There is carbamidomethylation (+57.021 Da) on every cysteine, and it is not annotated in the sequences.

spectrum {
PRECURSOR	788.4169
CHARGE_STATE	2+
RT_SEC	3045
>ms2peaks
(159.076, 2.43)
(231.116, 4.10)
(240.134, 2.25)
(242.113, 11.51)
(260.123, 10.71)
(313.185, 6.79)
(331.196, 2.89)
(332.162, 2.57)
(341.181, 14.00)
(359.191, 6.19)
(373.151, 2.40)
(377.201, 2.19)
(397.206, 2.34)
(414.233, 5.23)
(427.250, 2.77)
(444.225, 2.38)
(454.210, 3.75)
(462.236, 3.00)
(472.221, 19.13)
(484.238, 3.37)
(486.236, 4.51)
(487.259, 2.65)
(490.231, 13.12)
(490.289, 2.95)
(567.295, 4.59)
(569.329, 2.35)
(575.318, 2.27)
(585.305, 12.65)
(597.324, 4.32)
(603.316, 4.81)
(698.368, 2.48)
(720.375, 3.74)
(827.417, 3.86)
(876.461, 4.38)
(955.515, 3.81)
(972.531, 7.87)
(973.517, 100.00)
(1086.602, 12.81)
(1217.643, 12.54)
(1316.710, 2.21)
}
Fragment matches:
ion	m/z
b2	159.076
internal-VM	231.116
b3-18	242.113
b3	260.123
a4	331.196
internal-TVM	332.162
b4-18	341.181
b4	359.191
y3	377.201
a5	462.236
b5-18	472.221
internal-PGVTQ[Deamidated]	484.238
y9^2+	487.259
b5	490.231
y4	490.289
a6	575.318
b6-18	585.305
internal-PGVTQ[Deamidated]L	597.324
b6	603.316
y6	720.375
y8	876.461
y9-18	955.515
y9	973.517
y10	1086.602
y11	1217.643
y12	1316.710
ID: TGTVMIPGVTQ[Deamidated]LTEK
Estimated confidence: 0.99
Formula: C68H118N16O24S
Theoretical neutral mass: 1574.8226 Da
Error: -2.1 ppm
Backbone bonds with an ion: 9 of 14
Species: Homo sapiens
Precursor neutral mass: 1574.819 Da
Order taken from the database: T1-G2, G8-V9, T10-Q11, T13-K15

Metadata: Sample source (organism): Homo sapiens. enzyme=trypsin. Fragmentation was done with HCD.